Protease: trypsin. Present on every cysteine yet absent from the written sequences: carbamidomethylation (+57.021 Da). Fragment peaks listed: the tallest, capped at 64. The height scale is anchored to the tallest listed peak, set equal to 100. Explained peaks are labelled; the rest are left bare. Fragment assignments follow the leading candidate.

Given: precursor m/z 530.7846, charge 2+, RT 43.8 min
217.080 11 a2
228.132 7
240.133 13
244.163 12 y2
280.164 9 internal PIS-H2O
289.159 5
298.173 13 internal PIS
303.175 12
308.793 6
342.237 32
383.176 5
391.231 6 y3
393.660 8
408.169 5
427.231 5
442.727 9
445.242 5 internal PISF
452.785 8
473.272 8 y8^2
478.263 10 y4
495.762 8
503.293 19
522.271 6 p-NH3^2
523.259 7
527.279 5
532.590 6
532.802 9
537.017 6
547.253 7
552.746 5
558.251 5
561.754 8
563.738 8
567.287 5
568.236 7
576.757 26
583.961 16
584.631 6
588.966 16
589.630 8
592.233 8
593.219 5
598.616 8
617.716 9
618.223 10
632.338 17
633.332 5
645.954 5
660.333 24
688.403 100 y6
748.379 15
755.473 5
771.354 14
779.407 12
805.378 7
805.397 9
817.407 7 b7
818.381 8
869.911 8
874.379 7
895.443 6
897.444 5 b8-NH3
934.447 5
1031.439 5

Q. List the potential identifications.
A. DEKPISFPK
Assignment confidence: 0.99

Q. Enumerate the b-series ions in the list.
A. b7.